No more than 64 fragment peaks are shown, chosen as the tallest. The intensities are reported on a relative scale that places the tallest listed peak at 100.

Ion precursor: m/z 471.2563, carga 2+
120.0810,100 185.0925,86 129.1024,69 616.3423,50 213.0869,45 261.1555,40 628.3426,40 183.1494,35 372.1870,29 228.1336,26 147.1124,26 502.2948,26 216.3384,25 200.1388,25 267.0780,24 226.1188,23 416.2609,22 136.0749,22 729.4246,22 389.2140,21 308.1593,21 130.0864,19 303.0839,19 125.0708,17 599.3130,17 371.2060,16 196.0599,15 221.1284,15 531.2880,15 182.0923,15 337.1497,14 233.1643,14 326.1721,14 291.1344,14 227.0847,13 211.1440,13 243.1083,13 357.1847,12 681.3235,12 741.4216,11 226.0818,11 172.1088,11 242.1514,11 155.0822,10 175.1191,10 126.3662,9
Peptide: DPLNLQNK
Estimated probability: 0.99
Formula: C40H68N12O14
Mass error: +0.3 ppm
Explained intensity: 45%
Bond coverage: 6 of 7
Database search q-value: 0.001
Source protein: Ribosomal eL28/Mak16 domain-containing protein (KXV57_001397, A0A9P8SP89)
Taxon: Aspergillus fumigatus
Neutral mass: 940.498 Da
Order not fixed by the main ion series: D1-P2
Assignments: 185.0925 = a_2; 129.1024 = y_1-H2O; 616.3423 = y_5; 213.0869 = b_2; 261.1555 = y_2; 372.1870 = y_3-NH3; 147.1124 = y_1; 502.2948 = y_4; 729.4246 = y_6; 389.2140 = y_3; 308.1593 = b_3-H2O; 130.0864 = y_1-NH3; 599.3130 = y_5-NH3; 371.2060 = y_3-H2O; 326.1721 = b_3

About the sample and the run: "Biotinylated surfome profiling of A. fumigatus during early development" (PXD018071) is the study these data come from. The material is from Aspergillus fumigatus CEA10. The sample: strain: CEA10; extract: SDS buffer extract. The protease here was trypsin. Source instrument: Q Exactive HF.